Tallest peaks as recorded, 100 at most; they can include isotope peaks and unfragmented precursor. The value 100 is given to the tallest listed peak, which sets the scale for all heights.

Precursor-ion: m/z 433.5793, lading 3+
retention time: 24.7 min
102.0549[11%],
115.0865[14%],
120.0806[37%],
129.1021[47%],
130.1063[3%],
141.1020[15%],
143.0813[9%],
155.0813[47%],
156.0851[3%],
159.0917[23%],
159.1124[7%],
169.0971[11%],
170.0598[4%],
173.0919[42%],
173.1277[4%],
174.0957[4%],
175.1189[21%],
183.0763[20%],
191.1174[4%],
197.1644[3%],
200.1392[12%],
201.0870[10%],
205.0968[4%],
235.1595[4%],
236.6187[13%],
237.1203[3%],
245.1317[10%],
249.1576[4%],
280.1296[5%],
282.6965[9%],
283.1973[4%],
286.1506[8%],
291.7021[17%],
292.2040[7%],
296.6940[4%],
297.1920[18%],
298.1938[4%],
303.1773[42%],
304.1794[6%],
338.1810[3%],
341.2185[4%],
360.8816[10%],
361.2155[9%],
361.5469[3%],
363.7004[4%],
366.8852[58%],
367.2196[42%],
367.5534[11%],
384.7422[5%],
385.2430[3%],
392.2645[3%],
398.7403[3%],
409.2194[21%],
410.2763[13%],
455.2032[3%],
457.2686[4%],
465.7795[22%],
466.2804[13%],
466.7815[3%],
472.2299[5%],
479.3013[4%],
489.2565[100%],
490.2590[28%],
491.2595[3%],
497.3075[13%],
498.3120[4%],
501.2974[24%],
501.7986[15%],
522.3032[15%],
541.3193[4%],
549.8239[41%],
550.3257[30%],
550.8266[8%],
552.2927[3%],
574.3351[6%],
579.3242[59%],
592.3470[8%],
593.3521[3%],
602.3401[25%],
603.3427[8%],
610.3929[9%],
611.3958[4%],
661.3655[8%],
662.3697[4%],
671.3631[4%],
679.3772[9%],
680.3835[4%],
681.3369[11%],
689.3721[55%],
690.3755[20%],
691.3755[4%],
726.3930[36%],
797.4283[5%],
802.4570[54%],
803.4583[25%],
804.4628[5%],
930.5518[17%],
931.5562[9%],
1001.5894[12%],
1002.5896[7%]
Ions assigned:
102.05,a1
141.10,internal-AP-CO
159.09,immonium W
169.10,internal-AP
173.09,a2
174.10,a2+i
175.12,y1
183.08,b2-H2O
200.14,internal-AK
201.09,b2
236.62,y3-NH3²⁺
237.12,y3-NH3²⁺+i
245.13,y3²⁺
280.13,b3-H2O
286.15,y2-NH3
297.19,internal-PAK
298.19,internal-PAK+i
303.18,y2
304.18,y2+i
366.89,y9³⁺
367.22,y9³⁺+i
367.55,y9³⁺+2i
410.28,internal-PAKL
457.27,y7-NH3²⁺
465.78,y7²⁺
466.28,y7²⁺+i
466.78,y7²⁺+2i
472.23,y3-NH3
489.26,y3
490.26,y3+i
491.26,y3+2i
497.31,internal-PAKLS
498.31,internal-PAKLS+i
501.30,y8²⁺
501.80,y8²⁺+i
549.82,y9²⁺
550.33,y9²⁺+i
550.83,y9²⁺+2i
592.35,b6-H2O
593.35,b6-H2O+i
602.34,y4
603.34,y4+i
610.39,internal-PAKLSL
611.40,internal-PAKLSL+i
671.36,y5-H2O
679.38,b7-H2O
680.38,b7-H2O+i
689.37,y5
690.38,y5+i
691.38,y5+2i
802.46,y6
803.46,y6+i
804.46,y6+2i
930.55,y7
931.56,y7+i
1001.59,y8
1002.59,y8+i
Peptide call: EAPAKLSLWQR (0.99)
Modifications: none; Elemental formula: C59H95N17O16; Theoretical neutral mass: 1297.7143 Da; Precursor error: +1.4 ppm; Explained intensity: 68%; Protein: RNP-1 like RNA-binding protein (Amuc_0967, B2UQR4); Position in protein: 42-52; Protein's organism: Akkermansia muciniphila

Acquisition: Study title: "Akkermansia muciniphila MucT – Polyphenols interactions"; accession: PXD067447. Source organism: Akkermansia muciniphila ATCC BAA-835. The sample: strain: MucT (ATCC BAA-835); material: cells; medium: basal medium; treatment: vehicle control; time: 12 h. Digested with trypsin. Instrument and fragmentation method: Orbitrap Exploris 480, HCD.